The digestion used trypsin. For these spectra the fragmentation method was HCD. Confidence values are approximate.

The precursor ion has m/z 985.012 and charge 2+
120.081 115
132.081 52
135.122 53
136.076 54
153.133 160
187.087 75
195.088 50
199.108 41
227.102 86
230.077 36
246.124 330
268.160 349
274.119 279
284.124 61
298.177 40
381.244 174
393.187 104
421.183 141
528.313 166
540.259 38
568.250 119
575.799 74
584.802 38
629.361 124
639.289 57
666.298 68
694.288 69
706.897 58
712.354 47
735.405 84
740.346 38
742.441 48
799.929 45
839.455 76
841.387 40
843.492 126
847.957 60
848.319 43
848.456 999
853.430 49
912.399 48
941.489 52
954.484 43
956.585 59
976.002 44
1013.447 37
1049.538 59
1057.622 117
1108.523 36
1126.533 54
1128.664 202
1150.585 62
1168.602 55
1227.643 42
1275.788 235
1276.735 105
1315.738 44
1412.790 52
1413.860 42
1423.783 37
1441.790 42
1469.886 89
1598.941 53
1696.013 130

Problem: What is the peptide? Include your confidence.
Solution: SWPEGHFATITLTFIDK(+6.02) (very high)

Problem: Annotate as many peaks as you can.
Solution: 153.133 y1 | 268.160 y2 | 381.244 y3 | 528.313 y4 | 629.361 y5 | 742.441 y6 | 843.492 y7 | 1057.622 y9 | 1128.664 y10 | 1412.790 y12 | 706.897 y12 2+ | 735.405 y13 2+ | 799.929 y14 2+ | 848.456 y15 2+ | 941.489 y16 2+ | 274.119 b2 | 694.288 b6 | 912.399 b8 | 1013.447 b9 | 1126.533 b10 | 135.122 y1-H2O | 839.455 y15-H2O 2+ | 1108.523 b10-H2O | 712.354 b13-H2O 2+ | 246.124 a2 | 666.298 a6 | 976.002 precursor-H2O 2+ | 195.088 internal GH | 199.108 internal PE-CO | 227.102 internal PE | 284.124 internal PEG | 421.183 internal PEGH | 568.250 internal PEGHF | 639.289 internal PEGHFA | 120.081 imm. F

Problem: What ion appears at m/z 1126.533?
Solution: The peak at m/z 1126.533 is the ion b10, which here means the first 10 residues (SWPEGHFATI), charge 1+.

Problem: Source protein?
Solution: Activator of 90 kDa heat shock protein ATPase homolog 1 (AHSA1, O95433), residues 278 to 294.

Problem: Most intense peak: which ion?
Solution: For m/z 848.456, the assignment is y15 2+: the last 15 residues (PEGHFATITLTFIDK), charge 2+.

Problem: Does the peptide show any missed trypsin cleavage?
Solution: The peptide contains none.